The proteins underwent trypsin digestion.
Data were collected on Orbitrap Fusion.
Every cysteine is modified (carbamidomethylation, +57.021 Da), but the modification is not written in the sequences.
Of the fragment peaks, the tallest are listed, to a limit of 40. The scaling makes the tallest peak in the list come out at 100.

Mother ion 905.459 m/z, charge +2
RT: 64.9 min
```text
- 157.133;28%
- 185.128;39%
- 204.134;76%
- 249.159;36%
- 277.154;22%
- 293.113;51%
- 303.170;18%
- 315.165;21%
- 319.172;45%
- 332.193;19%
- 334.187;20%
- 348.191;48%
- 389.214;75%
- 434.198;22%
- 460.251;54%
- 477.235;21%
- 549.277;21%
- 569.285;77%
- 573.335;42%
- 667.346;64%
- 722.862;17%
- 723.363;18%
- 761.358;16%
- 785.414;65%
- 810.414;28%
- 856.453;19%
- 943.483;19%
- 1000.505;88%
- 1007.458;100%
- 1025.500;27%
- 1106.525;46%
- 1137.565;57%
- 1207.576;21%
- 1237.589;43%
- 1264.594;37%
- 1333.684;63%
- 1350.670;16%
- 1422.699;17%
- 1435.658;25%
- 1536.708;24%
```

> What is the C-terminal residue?
Residue: lysine (K).

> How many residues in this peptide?
Peptide length = 18 residues.

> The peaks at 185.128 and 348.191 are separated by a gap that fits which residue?
Between the peaks lies a gap of 163.063, matching tyrosine (Y), for which the residue mass is 163.063.

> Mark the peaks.
204.134 = y2, 332.193 = y3, 389.214 = y4, 460.251 = y5, 573.335 = y6, 785.414 = y8, 856.453 = y9, 943.483 = y10, 1000.505 = y11, 1137.565 = y12, 569.285 = y12^2+, 1333.684 = y14, 667.346 = y14^2+, 185.128 = b2, 348.191 = b3, 477.235 = b4, 810.414 = b7, 1025.500 = b10, 1237.589 = b12, 1350.670 = b13, 315.165 = y3-NH3, 722.862 = y15-H2O^2+, 157.133 = a2, 249.159 = int LY-CO, 277.154 = int LY, 293.113 = int YE, 334.187 = int PVH, 549.277 = int PVHGSA, 723.363 = y15-H2O^2+ 13C

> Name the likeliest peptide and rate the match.
ALYEPVHGSAPDIAGQGK
P(correct): 0.99

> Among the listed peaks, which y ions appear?
y2, y3, y4, y5, y6, y8, y9, y10, y11, y12 and y14.

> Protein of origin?
3-isopropylmalate dehydrogenase (leuB, Q5LWZ5, Ruegeria pomeroyi), residues 280 to 297.

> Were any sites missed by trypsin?
None were missed.